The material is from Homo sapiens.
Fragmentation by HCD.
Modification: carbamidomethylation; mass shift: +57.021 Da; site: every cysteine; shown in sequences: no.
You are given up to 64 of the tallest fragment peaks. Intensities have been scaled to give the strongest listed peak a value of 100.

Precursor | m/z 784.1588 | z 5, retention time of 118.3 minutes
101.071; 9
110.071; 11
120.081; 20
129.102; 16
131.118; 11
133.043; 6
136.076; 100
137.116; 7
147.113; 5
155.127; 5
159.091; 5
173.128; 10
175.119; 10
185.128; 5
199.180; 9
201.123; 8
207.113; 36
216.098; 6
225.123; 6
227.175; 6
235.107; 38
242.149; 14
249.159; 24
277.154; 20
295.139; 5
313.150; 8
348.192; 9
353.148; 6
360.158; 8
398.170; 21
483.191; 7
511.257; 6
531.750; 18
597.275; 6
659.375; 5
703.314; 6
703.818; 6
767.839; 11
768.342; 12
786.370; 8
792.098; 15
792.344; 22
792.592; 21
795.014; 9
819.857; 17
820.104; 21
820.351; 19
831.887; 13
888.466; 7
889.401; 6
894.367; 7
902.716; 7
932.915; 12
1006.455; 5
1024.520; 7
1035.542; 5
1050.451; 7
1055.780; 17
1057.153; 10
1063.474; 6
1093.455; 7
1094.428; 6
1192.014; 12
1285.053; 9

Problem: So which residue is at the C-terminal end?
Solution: R, that is, arginine.

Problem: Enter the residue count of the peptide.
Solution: Its length is 32 residues.

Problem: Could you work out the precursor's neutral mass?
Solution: The neutral mass is 3915.758 Da, from (m/z − 1.00728) × 5.

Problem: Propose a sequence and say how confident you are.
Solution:
- YAYLLQPSQFHGEPCNFSDKEVEDCVTNRPCR (secure)

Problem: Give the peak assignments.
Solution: 175.12: y1, 531.75: y8++, 703.31: y11++, 767.84: y12++, 831.89: y13++, 889.40: y14++, 932.92: y15++, 1006.46: y16++, 1063.47: y17++, 1192.01: y19++, 795.01: y19+++, 1285.05: y21++, 902.72: y22+++, 1055.78: y26+++, 235.11: b2, 398.17: b3, 511.26: b4, 786.37: y6-NH3, 207.11: a2, 173.13: int VT-CO, 199.18: int LL-CO, 201.12: int VT, 216.10: int SQ, 227.18: int LL, 242.15: int LQ, 249.16: int YL-CO, 277.15: int YL, 295.14: int QPS-H2O, 313.15: int QPS, 348.19: int AYL, 597.28: int PSQFH, 101.07: imm Q, 110.07: imm H, 120.08: imm F, 133.04: imm C(cam), 136.08: imm Y, 703.82: y11++ iso1, 768.34: y12++ iso1

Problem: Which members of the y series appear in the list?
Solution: y1, y8, y11, y12, y13, y14, y15, y16, y17, y19, y21, y22 and y26.

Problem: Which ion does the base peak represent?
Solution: The peak at m/z 136.076 belongs to imm Y, i.e. the immonium ion of tyrosine.

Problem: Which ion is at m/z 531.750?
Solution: Peak m/z 531.750 -> y8++: the last 8 residues (CVTNRPCR), charge 2+.

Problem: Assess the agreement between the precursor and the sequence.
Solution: Against the calculated m/z of 784.1553, the error is +4.4 ppm.